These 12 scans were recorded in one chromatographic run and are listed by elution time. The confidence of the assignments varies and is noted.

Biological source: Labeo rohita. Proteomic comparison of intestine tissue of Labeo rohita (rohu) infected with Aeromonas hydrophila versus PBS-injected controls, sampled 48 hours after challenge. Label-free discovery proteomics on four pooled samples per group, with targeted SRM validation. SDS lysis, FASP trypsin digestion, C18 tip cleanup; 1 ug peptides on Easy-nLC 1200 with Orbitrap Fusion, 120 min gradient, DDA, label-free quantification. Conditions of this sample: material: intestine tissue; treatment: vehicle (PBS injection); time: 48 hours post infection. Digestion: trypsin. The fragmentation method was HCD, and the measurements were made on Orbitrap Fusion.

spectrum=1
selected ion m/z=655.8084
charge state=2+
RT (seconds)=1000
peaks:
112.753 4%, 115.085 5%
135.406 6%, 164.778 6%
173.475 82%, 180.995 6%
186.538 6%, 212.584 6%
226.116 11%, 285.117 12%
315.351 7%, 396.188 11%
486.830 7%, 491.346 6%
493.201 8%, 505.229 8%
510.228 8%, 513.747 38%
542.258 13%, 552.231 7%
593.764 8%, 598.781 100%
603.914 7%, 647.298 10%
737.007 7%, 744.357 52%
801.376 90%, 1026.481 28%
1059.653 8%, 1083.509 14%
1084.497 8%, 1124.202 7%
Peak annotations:
- 744.357: y8
- 801.376: y9 +G
- 1026.481: y11 +PQ
- 513.747: y11(2+)
- 1083.509: y12 +G
- 542.258: y12(2+)
- 598.781: y13(2+) +P[Oxidation]
- 285.117: b4
- 510.228: b6 +PQ
- 505.229: y11-NH3(2+)
- 493.201: b6-NH3
- 226.116: internal PQ
- 396.188: internal P[Oxidation]GPQ
Interpretation: GGP[Oxidation]GPQGPSGASGP[Oxidation]R (speculative); else GGP[Oxidation]GPQGP[Oxidation]SGASGPR (speculative)
The peaks do not settle the modification site.

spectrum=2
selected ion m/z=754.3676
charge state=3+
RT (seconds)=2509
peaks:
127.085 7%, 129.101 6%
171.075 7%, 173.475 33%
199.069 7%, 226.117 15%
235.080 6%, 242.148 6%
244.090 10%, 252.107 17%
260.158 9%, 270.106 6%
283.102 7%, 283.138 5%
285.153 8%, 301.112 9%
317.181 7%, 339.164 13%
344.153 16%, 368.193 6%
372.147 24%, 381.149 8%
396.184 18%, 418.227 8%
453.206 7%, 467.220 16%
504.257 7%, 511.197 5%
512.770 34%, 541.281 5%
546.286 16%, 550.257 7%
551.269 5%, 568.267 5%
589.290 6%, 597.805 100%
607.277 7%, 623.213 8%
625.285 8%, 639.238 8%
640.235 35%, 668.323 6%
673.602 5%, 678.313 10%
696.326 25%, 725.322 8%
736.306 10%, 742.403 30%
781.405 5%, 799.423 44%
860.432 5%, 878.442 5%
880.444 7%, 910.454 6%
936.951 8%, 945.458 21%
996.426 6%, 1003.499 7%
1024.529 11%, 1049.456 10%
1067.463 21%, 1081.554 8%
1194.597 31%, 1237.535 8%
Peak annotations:
- 260.158: y2 +P[Oxidation]K
- 317.181: y3 +G
- 418.227: y4 +T
- 546.286: y6 +GA
- 742.403: y8 +PV
- 799.423: y9 +G
- 1024.529: y11 +PQ
- 512.770: y11(2+)
- 1081.554: y12 +G
- 541.281: y12(2+)
- 1194.597: y13 +P[Oxidation]
- 597.805: y13(2+)
- 860.432: y20(2+)
- 945.458: y22(2+) +P[Oxidation]G
- 244.090: b3 +GDA
- 301.112: b4 +G
- 372.147: b5 +A
- 996.426: b13
- 1067.463: b14 +A
- 1237.535: b16 +P[Oxidation]G
- 129.101: y1-H2O
- 242.148: y2-H2O
- 781.405: y9-H2O
- 910.454: y10-NH3
- 504.257: y11-NH3(2+)
- 589.290: y13-NH3(2+)
- 936.951: y22-NH3(2+)
- 283.102: b4-H2O
- 1049.456: b14-H2O
- 344.153: a5
- 171.075: internal P[Oxidation]G
- 226.117: internal PQ
- 283.138: internal GPQ
- 339.164: internal AP[Oxidation]GP
- 396.184: internal P[Oxidation]GPQ
- 453.206: internal P[Oxidation]GPQG
- 467.220: internal P[Oxidation]GPAGA
- 550.257: internal P[Oxidation]GPQGP
Interpretation: GDAGAP[Oxidation]GPAGATGAP[Oxidation]GPQGPVGATGP[Oxidation]K (fair)

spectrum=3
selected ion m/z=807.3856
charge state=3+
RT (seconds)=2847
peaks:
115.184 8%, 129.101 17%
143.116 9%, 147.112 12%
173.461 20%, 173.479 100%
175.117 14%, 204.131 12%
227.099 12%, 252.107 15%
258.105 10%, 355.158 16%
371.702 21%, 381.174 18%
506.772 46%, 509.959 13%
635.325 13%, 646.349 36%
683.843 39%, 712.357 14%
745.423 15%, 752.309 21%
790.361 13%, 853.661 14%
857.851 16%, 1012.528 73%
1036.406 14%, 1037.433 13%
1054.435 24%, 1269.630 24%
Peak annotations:
- 147.112: y1 +K
- 204.131: y2 +G
- 646.349: y8
- 745.423: y9 +V
- 1012.528: y12 +P[Oxidation]GP
- 506.772: y12(2+)
- 1269.630: y15 +P[Oxidation]GS
- 635.325: y15(2+)
- 683.843: y16(2+) +P
- 712.357: y17(2+) +G
- 752.309: b9
- 1054.435: b13
- 129.101: y1-H2O
- 1036.406: b13-H2O
- 227.099: internal PE
- 258.105: internal EGA
- 355.158: internal PEGA
- 381.174: internal PGPE
Interpretation: GDPGPEGAAGSTGPP[Oxidation]GSP[Oxidation]GPVGASGGIGK (speculative)

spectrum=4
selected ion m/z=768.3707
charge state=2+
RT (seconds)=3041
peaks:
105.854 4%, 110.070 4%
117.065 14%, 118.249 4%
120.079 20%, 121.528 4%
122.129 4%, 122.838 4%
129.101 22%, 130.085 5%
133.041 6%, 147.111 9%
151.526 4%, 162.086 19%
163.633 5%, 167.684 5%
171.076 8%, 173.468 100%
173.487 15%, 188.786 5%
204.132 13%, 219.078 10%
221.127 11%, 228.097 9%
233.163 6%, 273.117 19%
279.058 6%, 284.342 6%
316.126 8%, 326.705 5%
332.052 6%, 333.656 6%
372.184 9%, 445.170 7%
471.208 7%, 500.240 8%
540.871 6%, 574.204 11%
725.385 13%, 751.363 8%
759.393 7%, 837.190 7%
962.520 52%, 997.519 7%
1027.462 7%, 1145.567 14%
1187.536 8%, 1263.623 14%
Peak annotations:
- 147.111: y1 +K
- 204.132: y2 +G
- 962.520: y9
- 273.117: b2 +[Carbamidomethyl]-SQ
- 574.204: b5 +DGE
- 129.101: y1-H2O
- 130.085: y1-NH3
- 117.065: a1
Interpretation: [Carbamidomethyl]-SQDGEPTYNIAVGK (speculative)

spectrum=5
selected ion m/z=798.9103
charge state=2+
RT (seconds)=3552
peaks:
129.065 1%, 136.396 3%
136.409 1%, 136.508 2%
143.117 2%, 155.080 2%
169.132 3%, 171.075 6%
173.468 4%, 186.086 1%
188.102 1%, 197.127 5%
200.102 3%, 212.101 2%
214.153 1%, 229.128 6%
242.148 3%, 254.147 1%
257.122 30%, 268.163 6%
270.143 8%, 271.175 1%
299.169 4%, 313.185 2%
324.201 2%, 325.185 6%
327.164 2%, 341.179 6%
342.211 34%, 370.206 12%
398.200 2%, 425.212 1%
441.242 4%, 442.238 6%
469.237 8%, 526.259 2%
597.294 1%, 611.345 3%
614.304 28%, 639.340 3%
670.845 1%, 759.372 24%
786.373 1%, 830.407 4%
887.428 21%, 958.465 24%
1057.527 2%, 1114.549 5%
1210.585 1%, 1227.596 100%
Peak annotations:
- 442.238: y4
- 759.372: y7 +P[Oxidation]GF
- 830.407: y8 +A
- 887.428: y9 +G
- 958.465: y10 +A
- 1057.527: y11 +V
- 1114.549: y12 +G
- 1227.596: y13 +P[Oxidation]
- 614.304: y13(2+)
- 670.845: y14(2+) +I
- 129.065: b2 +GA
- 200.102: b3 +A
- 257.122: b4 +G
- 370.206: b5 +I
- 639.340: b8 +P[Oxidation]GV
- 425.212: y4-NH3
- 1210.585: y13-NH3
- 229.128: a4
- 342.211: a5
- 611.345: a8
- 155.080: internal GP
- 171.075: internal P[Oxidation]G
- 242.148: internal AGI
- 270.143: internal P[Oxidation]GV
- 299.169: internal VAGA
- 313.185: internal AAGI
- 341.179: internal GIP[Oxidation]G
- 398.200: internal P[Oxidation]GVAG
- 469.237: internal P[Oxidation]GVAGA
Interpretation: GAAGIP[Oxidation]GVAGAP[Oxidation]GFP[Oxidation]GPR (fair)

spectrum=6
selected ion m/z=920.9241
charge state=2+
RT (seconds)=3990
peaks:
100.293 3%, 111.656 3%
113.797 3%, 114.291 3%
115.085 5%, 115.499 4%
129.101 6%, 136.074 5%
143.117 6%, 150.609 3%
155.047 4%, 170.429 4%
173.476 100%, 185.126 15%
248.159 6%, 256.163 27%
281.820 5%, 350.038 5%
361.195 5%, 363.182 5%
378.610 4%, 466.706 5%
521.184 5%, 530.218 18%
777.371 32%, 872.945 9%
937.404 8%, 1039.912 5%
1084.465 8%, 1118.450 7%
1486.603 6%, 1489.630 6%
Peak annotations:
- 248.159: y2 +TK
- 363.182: y3 +N[Deamidated]
- 777.371: y7
- 937.404: y8 +C[Carbamidomethyl]
- 1084.465: y9 +F
- 1486.603: y13
- 185.126: b2 +IA
- 256.163: b3 +A
- 129.101: y1-H2O
- 530.218: internal PPGYN[Deamidated]
- 136.074: Y immonium
Interpretation: IAAVGTEDFC[Carbamidomethyl]PPGYN[Deamidated]TK (firm)

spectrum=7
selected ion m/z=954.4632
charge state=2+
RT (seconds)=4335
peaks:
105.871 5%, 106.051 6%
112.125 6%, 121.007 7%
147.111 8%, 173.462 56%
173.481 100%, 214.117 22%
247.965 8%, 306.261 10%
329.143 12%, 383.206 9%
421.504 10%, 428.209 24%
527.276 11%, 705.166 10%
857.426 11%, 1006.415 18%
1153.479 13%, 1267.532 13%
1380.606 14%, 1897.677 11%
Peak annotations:
- 147.111: y1 +K
- 1006.415: y9
- 1153.479: y10 +F
- 1267.532: y11 +N
- 1380.606: y12 +I
- 214.117: b2 +VN
- 428.209: b4 +VD
- 527.276: b5 +V
- 329.143: internal NVD
Interpretation: VNVDVINFGEEEANTEK via the M+1 peak (good)

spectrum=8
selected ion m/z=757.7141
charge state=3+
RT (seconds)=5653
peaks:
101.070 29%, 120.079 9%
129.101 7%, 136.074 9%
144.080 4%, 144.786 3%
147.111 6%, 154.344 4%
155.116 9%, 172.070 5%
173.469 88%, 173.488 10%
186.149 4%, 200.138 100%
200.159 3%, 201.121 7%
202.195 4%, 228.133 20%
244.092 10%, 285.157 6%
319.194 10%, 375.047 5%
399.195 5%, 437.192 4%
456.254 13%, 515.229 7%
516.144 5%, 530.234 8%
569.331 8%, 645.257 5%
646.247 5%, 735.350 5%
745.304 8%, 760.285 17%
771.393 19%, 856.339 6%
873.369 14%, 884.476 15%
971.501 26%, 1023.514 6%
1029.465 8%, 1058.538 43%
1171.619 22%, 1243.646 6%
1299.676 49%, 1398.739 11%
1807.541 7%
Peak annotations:
- 147.111: y1 +K
- 319.194: y3 +AT
- 456.254: y4 +H
- 569.331: y5 +L
- 771.393: y7 +SD
- 884.476: y8 +L
- 971.501: y9 +S
- 1058.538: y10 +S
- 1171.619: y11 +L
- 1299.676: y13 +GA
- 1398.739: y14 +V
- 228.133: b2 +[Carbamidomethyl]-AV
- 399.195: b4 +GN
- 530.234: b5 +M
- 645.257: b6 +D
- 760.285: b7 +D
- 873.369: b8 +L
- 1029.465: b10 +VG
- 129.101: y1-H2O
- 856.339: b8-NH3
- 101.070: a1
- 200.138: a2
- 172.070: internal GN
- 201.121: internal LS
Interpretation: [Carbamidomethyl]-AVGNMDDLVGALSSLSDLHATK (fair)

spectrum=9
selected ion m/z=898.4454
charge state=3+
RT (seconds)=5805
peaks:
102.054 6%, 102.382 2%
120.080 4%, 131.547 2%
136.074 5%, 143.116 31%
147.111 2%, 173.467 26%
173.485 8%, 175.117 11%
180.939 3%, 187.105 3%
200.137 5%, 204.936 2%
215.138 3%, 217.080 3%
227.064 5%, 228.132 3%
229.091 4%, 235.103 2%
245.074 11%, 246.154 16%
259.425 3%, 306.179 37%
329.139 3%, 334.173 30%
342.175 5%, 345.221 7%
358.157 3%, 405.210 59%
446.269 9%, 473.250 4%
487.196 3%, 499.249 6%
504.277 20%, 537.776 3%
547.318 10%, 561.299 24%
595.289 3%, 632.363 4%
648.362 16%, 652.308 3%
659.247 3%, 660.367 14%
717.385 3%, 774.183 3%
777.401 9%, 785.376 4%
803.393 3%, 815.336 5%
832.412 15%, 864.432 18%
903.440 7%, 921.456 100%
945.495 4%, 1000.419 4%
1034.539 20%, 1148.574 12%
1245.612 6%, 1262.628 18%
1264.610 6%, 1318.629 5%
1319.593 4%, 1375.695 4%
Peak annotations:
- 175.117: y1 +R
- 246.154: y2 +A
- 345.221: y3 +V
- 446.269: y4 +T
- 547.318: y5 +T
- 648.362: y6 +T
- 777.401: y7 +E
- 864.432: y8 +S
- 921.456: y9 +G
- 1034.539: y10 +L
- 1148.574: y11 +N
- 1262.628: y12 +N
- 1375.695: y13 +L
- 334.173: b2 +[Carbamidomethyl]-IY
- 405.210: b3 +A
- 504.277: b4 +V
- 561.299: b5 +G
- 660.367: b6 +V
- 717.385: b7 +G
- 832.412: b8 +D
- 945.495: b9 +I
- 903.440: y9-H2O
- 143.116: a1
- 306.179: a2
- 200.137: internal LN-CO
- 217.080: internal SE
- 227.064: internal ED-H2O
- 228.132: internal LN
- 229.091: internal NN
- 245.074: internal ED
- 342.175: internal LNN
- 358.157: internal DIE
- 487.196: internal IEDE
- 102.054: E immonium
- 136.074: Y immonium
Interpretation: [Carbamidomethyl]-IYAVGVGDIEDELNNLGSETTTVAR (fair)

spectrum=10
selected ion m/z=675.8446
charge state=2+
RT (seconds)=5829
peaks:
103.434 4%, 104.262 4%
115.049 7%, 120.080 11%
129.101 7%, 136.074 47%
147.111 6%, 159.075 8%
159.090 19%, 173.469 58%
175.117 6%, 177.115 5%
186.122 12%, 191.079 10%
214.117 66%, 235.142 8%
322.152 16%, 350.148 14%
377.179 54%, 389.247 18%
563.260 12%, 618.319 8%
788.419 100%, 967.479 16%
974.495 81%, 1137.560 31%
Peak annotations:
- 175.117: y1 +R
- 389.247: y3 +TL
- 618.319: y5 +ND
- 788.419: y7 +LG
- 974.495: y8 +W
- 1137.560: y9 +Y
- 115.049: b1 +[Carbamyl]-A
- 214.117: b2 +V
- 377.179: b3 +Y
- 563.260: b4 +W
- 186.122: a2
- 322.152: internal YW-CO
- 350.148: internal YW
- 136.074: Y immonium
- 159.090: W immonium
Interpretation: [Carbamyl]-AVYWLGNDTLR (good)

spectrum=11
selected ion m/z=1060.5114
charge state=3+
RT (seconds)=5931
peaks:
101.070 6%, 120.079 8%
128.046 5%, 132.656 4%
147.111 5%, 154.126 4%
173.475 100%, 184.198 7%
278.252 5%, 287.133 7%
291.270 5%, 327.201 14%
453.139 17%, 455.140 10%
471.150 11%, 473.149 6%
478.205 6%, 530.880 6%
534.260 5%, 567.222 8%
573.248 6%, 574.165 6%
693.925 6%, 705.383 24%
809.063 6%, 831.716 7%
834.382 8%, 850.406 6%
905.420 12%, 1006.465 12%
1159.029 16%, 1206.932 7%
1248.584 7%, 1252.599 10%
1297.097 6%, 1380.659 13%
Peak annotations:
- 147.111: y1 +K
- 834.382: y7
- 905.420: y8 +A
- 1006.465: y9 +T
- 1252.599: y11 +FV
- 1380.659: y12 +Q
- 327.201: b3 +VVQ
- 287.133: internal SQA
- 101.070: Q immonium
- 120.079: F immonium
Interpretation: VVQLDVC[Carbamidomethyl]NEEQVSQAVQFVTANLEDSEK via the M+1 peak (fair); else VVQLDVC[Carbamidomethyl]N[Deamidated]EEQVSQAVQFVTANLEDSEK (speculative)
The extra dalton could be deamidation or an isotope peak.

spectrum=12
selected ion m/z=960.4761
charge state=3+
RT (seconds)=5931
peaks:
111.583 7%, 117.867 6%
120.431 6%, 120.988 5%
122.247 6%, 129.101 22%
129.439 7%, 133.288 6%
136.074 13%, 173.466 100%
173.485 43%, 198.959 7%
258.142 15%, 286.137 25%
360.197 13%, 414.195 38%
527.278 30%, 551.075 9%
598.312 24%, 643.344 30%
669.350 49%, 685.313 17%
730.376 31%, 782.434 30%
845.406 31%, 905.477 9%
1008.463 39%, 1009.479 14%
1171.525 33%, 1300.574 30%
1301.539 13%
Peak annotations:
- 360.197: y3 +NAR
- 643.344: y6 +PSV
- 730.376: y7 +S
- 845.406: y8 +D
- 1008.463: y9 +Y
- 1171.525: y10 +Y
- 1300.574: y11 +E
- 286.137: b2 +[Carbamidomethyl]-VE
- 414.195: b3 +Q
- 527.278: b4 +I
- 598.312: b5 +A
- 669.350: b6 +A
- 782.434: b7 +I
- 129.101: a1
- 258.142: a2
- 136.074: Y immonium
Interpretation: [Carbamidomethyl]-VEQIAAIAQELNELEYYDSPSVNAR (fair)